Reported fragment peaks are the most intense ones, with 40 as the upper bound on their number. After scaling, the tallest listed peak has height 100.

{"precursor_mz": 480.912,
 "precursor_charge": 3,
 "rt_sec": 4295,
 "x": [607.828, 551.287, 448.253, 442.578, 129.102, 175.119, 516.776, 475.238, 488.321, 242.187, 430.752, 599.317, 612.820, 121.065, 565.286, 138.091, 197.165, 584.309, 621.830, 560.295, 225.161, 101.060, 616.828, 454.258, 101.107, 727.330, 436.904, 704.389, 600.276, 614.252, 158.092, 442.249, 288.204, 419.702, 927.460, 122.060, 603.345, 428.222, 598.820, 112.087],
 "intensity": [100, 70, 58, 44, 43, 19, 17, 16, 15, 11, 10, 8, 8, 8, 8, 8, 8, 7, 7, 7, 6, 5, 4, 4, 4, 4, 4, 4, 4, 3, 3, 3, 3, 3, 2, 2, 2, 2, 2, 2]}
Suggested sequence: KLS[Phospho]GDRTDSLIR
Certainty: 99%
Molecular formula: C56H102N19O23P; Matched intensity: 64%; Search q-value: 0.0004; Source protein: Protein lin-10 (lin-10, O17583); Taxon: Caenorhabditis elegans; Observed mass: 1439.714 Da; Order not fixed by the main ion series: K1-L2, G4-D5, S9-L10
Peak identities:
175.119 y1
288.204 y2
488.321 y4
603.345 y5
704.389 y6
430.752 y7++
516.776 y9++
600.276 y10++
242.187 b2
158.092 y1-NH3
551.287 y10-H3PO4++
607.828 y11-H3PO4++
225.161 b2-NH3
428.222 b8-H3PO4++
101.107 a1
448.253 prec-H3PO4+++
475.238 prec-NH3+++
112.087 imm(R-NH3)

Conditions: Sample from Caenorhabditis elegans. Sample conditions: material: whole animals, neuronal proteins labelled by TurboID; genotype: pkc-1(nj3) loss of function; pan-neuronal TurboID; time: young adult; extract: streptavidin-enriched proteins, phosphopeptides. Protease for the digest: trypsin. Spectra from Q Exactive HF, fragmentation method HCD.